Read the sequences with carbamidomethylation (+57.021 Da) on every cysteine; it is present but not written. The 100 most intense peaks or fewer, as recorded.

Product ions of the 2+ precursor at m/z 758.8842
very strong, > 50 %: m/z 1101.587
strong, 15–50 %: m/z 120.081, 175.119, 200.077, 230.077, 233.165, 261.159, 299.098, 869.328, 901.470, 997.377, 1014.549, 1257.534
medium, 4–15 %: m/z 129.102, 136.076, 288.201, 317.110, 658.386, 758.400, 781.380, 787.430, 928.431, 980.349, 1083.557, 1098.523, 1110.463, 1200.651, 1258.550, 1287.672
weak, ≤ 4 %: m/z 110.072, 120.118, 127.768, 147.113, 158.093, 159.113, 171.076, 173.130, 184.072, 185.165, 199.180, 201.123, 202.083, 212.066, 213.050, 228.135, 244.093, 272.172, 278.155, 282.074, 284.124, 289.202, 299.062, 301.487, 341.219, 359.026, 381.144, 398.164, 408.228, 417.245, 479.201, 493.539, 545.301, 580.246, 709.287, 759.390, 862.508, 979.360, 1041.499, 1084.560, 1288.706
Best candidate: NDSVSLNELQELR (firm, 99%)
Mods: none | Formula: C62H105N19O25 | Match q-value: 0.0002 | Source protein: 1-phosphatidylinositol 4-kinase (LOC551182, A0A7M7GJP9) | Protein positions: 828-840 | Organism: Apis mellifera | Neutral mass: 1515.754 Da | Order not shown by the fragments: N1-D2
Annotation: y1 +R 175.12, y2 +L 288.20, y3 +E 417.25, y4 +Q 545.30, y5 +L 658.39, y6 +E 787.43, y7 +N 901.47, y8 +L 1014.55, y9 +S 1101.59, y10 +V 1200.65, y11 +S 1287.67, b2 +ND 230.08, b3 +S 317.11, y1-NH3 158.09, y9-H2O 1083.56, b2-H2O 212.07, b2-NH3 213.05, b3-H2O 299.10, b4-H2O 398.16, a2 202.08, SL-CO internal 173.13, SL internal 201.12, LN internal 228.14, NE internal 244.09, y2 isotope 289.20, y9-H2O isotope 1084.56
Looks chimeric with: LFFLQCETCGSR (2+), giving b2 261.16, b3 408.23, y4 479.20, y5 580.25, y6 709.29, y8 997.38, y9 1110.46, y10 1257.53

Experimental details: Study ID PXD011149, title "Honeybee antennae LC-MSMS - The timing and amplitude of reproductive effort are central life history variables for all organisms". Species sampled: Apis mellifera. The peptides come from proteins digested with trypsin. The instrument used was Q Exactive.